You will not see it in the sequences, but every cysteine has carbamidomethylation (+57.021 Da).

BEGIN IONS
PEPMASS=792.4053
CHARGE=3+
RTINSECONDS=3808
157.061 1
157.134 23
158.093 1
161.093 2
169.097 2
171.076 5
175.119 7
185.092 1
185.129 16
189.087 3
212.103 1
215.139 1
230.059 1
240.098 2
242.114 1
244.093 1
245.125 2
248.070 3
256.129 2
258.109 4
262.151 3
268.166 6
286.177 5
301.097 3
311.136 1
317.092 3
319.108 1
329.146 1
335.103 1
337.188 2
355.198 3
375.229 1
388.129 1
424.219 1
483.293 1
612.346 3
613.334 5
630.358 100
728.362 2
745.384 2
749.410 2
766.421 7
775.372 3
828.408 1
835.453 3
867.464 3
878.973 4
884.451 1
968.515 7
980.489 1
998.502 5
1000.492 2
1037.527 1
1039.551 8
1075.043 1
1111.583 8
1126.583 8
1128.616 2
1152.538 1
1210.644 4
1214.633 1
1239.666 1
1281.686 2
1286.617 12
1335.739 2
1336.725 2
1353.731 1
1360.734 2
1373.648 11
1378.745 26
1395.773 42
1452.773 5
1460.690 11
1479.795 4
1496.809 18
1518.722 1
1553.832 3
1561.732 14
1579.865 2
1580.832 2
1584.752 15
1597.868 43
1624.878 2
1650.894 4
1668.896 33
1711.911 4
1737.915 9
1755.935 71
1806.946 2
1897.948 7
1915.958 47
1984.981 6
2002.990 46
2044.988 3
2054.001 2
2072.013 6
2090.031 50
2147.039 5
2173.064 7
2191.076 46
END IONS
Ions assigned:
157.134  a2
158.093  y1-NH3
161.093  TS-CO internal
169.097  PA internal
171.076  TS-H2O internal
175.119  y1
185.129  b2
189.087  TS internal
215.139  IT internal
230.059  SC-H2O internal
245.125  y2-NH3
248.070  SC internal
256.129  PAS internal
262.151  y2
268.166  b3-H2O
286.177  b3
301.097  CSA-H2O internal
317.092  SSC-H2O internal
319.108  CSA internal
335.103  SSC internal
355.198  b4-H2O
612.346  y6-H2O
613.334  y6-NH3
630.358  y6
728.362  y7-NH3
745.384  y7
884.451  y8-NH3
998.502  y9-NH3
1111.583  y10-NH3
1128.616  y10
1210.644  y11-NH3
1281.686  y12-NH3
1378.745  y13-NH3
1395.773  y13
1479.795  y14-NH3
1496.809  y14
1579.865  y15-H2O
1580.832  y15-NH3
1597.868  y15
1650.894  y16-H2O
1668.896  y16
1737.915  y17-H2O
1755.935  y17
1897.948  y18-H2O
1915.958  y18
1984.981  y19-H2O
2002.990  y19
2072.013  y20-H2O
2090.031  y20
2173.064  y21-H2O
2191.076  y21
Potential peptides:
1. AITSSCSATTPAVLNRDPASLSR	secure, 99%
Calculated mass: 2374.1911 Da
Error: +1.3 ppm
Bonds covered: 14 of 22
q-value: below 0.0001
From protein: Carboxylic ester hydrolase (g.39966, A0A1B6F8S3)
Position in protein: 233-255
Neutral mass: 2374.194 Da

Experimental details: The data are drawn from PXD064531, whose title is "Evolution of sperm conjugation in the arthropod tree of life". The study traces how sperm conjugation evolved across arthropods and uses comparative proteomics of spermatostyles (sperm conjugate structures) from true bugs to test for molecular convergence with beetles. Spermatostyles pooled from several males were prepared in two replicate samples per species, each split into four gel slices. Recorded for this sample: organism: Cuerna striata; material: spermatostyles (pooled from several males); extract: SDS-PAGE gel slice, in-gel tryptic digest; fraction: gel slice 2. Protein cleavage by trypsin. MS instrument: Orbitrap Fusion Lumos.